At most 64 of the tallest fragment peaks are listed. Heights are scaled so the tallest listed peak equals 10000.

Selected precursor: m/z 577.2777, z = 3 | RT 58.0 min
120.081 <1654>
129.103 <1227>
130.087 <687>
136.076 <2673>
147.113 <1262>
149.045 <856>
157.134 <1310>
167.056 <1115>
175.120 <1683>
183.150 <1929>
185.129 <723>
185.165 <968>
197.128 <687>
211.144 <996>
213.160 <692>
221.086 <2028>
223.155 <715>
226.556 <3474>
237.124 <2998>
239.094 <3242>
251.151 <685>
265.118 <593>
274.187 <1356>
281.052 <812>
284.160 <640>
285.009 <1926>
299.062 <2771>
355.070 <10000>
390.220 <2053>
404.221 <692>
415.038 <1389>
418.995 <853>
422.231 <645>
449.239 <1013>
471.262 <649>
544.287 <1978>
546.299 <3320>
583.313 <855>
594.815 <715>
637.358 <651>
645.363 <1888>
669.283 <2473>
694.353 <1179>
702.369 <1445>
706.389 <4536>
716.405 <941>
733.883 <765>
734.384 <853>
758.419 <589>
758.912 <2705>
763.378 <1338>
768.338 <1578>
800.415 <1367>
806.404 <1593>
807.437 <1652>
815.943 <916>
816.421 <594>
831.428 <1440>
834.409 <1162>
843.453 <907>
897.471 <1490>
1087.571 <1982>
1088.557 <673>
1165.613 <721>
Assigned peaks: 175.120 -> y_1 | 546.299 -> y_5 | 645.363 -> y_6 | 716.405 -> y_7 | 831.428 -> y_8 | 669.283 -> b_6 | 768.338 -> b_7 | 471.262 -> y_4-H2O
Hits: {"HTDSIDVMDAVGSNIR": 0.90}
Formula: C70H116N22O27S | Monoisotopic mass: 1728.8101 Da | Matched intensity: 14% | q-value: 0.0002 | Protein match: NADH-ubiquinone oxidoreductase 78 kDa subunit, mitochondrial (FOMPIDRAFT_161048, S8F480) | Location: 257-272 | Measured neutral mass: 1728.811 Da
Further peaks fit a co-eluting peptide: TYDRINAPYETFIK (3+), giving 147.113 -> y_1 | 265.118 -> b_2 | 637.358 -> y_5 | 763.378 -> b_6 | 800.415 -> y_6 | 834.409 -> b_7 | 897.471 -> y_7

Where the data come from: Sampled organism(s): Fomitopsis pinicola. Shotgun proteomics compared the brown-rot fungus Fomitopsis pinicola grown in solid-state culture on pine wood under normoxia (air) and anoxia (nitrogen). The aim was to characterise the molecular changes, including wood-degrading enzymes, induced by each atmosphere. Cleavage enzyme: trypsin. Instrument = Orbitrap Exploris 480.